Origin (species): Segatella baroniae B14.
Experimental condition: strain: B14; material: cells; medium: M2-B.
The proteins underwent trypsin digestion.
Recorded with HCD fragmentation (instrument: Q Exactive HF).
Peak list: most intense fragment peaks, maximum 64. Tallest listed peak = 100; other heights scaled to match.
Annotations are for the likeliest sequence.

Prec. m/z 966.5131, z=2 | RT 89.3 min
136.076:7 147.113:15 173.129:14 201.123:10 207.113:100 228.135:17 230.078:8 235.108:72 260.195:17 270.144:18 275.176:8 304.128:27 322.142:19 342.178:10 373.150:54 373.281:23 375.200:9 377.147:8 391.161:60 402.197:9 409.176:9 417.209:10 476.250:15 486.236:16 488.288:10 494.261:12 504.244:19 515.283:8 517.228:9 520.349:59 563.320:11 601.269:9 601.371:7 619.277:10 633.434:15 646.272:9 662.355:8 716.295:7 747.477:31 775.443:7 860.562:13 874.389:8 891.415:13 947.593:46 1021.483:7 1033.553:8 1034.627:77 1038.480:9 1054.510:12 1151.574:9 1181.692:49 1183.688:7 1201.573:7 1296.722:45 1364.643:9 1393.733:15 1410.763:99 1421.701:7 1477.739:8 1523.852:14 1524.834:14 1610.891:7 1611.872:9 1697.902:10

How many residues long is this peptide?
17 residues.

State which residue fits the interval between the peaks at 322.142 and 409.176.
Subtraction gives 87.034, which matches the residue mass of serine (S) (87.032).

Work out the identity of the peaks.
y1: 147.113
y2: 260.195
y3: 373.281
y4: 520.349
y5: 633.434
y6: 747.477
y7: 860.562
y8: 947.593
y9: 1034.627
y10: 1181.692
y11: 1296.722
y12: 1410.763
y13: 1523.852
y14: 1610.891
y15: 1697.902
b2: 235.108
b3: 322.142
b4: 409.176
y12-NH3: 1393.733
b3-H2O: 304.128
b4-H2O: 391.161
b5-H2O: 504.244
b6-NH3: 619.277
a2: 207.113
SI-CO internal: 173.129
SI internal: 201.123
IN internal: 228.135
ND internal: 230.078
NIF internal: 375.200
NDF internal: 377.147
SSIN internal: 402.197
LNIF internal: 488.288

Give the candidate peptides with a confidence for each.
* SFSSINDFSSLNIFLIK	confident, 99%